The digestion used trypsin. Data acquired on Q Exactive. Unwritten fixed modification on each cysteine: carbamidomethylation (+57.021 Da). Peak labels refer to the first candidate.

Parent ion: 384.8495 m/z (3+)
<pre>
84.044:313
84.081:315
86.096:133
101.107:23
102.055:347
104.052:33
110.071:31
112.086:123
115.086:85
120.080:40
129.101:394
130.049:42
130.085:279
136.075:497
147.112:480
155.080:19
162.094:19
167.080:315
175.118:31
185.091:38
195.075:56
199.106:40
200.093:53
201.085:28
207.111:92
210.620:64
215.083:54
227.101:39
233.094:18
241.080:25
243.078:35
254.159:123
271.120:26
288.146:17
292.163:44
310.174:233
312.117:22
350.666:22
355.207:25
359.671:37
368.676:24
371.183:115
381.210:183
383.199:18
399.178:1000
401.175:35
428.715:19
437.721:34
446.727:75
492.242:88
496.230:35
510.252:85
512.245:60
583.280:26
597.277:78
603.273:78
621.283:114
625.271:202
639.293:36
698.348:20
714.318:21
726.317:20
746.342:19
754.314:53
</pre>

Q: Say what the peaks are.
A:
147.112	y1+
310.174	y2+
381.210	y3+
510.252	y4+
639.293	y5+
368.676	y6++
446.727	y7++
512.245	y8++
129.101	y1-H2O+
130.085	y1-NH3+
292.163	y2-H2O+
492.242	y4-H2O+
621.283	y5-H2O+
359.671	y6-H2O++
437.721	y7-H2O++
243.078	b2-H2O+
399.178	b3-H2O+
200.093	b3-H2O++
496.230	b4-H2O+
625.271	b5-H2O+
754.314	b6-H2O+
102.055	a1+
233.094	a2+
199.106	int(PE-CO)
201.085	int(EA)
227.101	int(PE)
254.159	int(RP)
288.146	int(MR)
383.199	int(RPE)
84.044	imm. E-H2O
84.081	imm. K-NH3
101.107	imm. K
104.052	imm. M
112.086	imm. R-NH3
136.075	imm. Y

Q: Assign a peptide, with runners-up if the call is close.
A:
#1 EMRPEEAYK [confident, 99%]

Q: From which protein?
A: Periplakin (PPL, A0A671V0I1), residues 1670 to 1678.

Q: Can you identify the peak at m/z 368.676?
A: The peak at m/z 368.676 comes from y6++, that is, the last 6 residues (PEEAYK), charge 2+.

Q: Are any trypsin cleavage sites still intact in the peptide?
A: None were missed.